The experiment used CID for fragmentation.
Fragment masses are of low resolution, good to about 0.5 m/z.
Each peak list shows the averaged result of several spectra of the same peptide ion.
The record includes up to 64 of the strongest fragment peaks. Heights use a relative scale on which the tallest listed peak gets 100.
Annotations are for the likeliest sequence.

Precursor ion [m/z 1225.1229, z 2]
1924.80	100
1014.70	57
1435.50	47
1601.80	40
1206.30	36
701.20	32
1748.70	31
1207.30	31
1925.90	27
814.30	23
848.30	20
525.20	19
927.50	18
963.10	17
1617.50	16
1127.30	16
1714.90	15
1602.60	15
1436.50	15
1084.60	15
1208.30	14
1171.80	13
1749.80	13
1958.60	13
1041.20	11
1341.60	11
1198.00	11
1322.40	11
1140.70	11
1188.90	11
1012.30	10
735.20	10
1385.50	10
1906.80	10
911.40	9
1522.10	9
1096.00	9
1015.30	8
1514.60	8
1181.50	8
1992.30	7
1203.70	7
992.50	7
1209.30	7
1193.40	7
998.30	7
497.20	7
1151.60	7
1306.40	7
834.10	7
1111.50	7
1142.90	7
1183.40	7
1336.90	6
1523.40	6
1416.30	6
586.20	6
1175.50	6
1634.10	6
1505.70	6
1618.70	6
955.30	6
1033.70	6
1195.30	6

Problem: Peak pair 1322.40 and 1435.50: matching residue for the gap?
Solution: For a gap of 113.10, the match is leucine or isoleucine (L/I), with residue mass 113.08.

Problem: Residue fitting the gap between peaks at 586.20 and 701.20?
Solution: Gap: 115.00 | Match: aspartate (D) | Residue mass: 115.03

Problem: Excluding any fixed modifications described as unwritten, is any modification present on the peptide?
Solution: Yes, specifically cyclisation to pyroglutamate on Q1.

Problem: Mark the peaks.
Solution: a6 at 497.20 | b6 at 525.20 | y4 at 586.20 | y5 at 701.20 | b8 at 735.20 | y6 at 814.30 | b9 at 848.30 | y7 at 927.50 | y16^2 at 963.10 | y17^2 at 1012.30 | y8 at 1014.70 | y18^2 at 1041.20 | y19^2 at 1084.60 | y9 at 1127.30 | b12-18 at 1175.50 | b12 at 1193.40 | b13 at 1322.40 | y11 at 1385.50 | b14 at 1435.50 | b14 iso1 at 1436.50 | b15-17 at 1505.70 | y12 at 1514.60 | y13 at 1601.80 | y14 at 1714.90 | b17 at 1748.70 | b17 iso1 at 1749.80 | y16-18 at 1906.80 | y16 at 1924.80 | y16 iso1 at 1925.90

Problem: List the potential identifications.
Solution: Q(pyro)GLSGVPILSEEELSLLDEFYK
Probability: 0.99

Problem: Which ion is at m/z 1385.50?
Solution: m/z 1385.50 = y11; the last 11 residues (EELSLLDEFYK), charge 1+.